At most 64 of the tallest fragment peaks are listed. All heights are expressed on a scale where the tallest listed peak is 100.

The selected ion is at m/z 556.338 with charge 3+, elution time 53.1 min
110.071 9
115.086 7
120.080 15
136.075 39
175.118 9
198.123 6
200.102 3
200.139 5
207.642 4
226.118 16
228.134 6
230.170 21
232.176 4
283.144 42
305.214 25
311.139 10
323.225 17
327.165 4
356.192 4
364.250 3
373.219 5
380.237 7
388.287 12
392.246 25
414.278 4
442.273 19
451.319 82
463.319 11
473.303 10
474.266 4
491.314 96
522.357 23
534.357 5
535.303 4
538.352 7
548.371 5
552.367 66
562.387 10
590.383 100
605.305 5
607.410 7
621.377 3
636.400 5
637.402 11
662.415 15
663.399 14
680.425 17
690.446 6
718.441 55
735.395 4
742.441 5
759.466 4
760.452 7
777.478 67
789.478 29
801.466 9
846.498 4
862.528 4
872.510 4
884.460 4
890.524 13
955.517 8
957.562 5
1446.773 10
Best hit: (+304.21)-SVVQATPQTK(+304.21)
Match confidence: 99%
Modifications: a TMTpro tag on the N-terminus and a TMTpro tag on K10; Chemical formula: C61[13C]14H129N15[15N]4O22; Theoretical neutral mass: 1665.9911 Da; Bonds covered: 9 of 9; From protein: MHC class II regulatory factor RFX1 (Rfx1, P48377); Species: Mus musculus
Peak assignments: {"198.123": "PQ-CO internal", "200.102": "QA internal", "200.139": "VQ-CO internal", "226.118": "PQ internal", "228.134": "VQ internal", "305.214": "cleaved tag", "327.165": "TPQ internal", "364.250": "a1", "380.237": "y4-H2O++", "392.246": "b1", "451.319": "y1", "463.319": "a2", "473.303": "b2-H2O", "491.314": "b2", "534.357": "y2-H2O", "552.367": "y2", "562.387": "a3", "590.383": "b3", "662.415": "y3-H2O", "663.399": "y3-NH3", "680.425": "y3", "690.446": "a4", "718.441": "b4", "759.466": "y4-H2O", "760.452": "y4-NH3", "777.478": "y4", "789.478": "b5", "862.528": "a6", "872.510": "b6-H2O", "890.524": "b6"}

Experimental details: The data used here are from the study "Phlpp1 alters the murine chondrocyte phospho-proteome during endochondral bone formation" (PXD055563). Taxon: Mus musculus. The sample: material: chondrocytes; extract: total protein (unenriched); fraction: 09. Proteolytic enzyme: trypsin. Recorded on Orbitrap Fusion Lumos.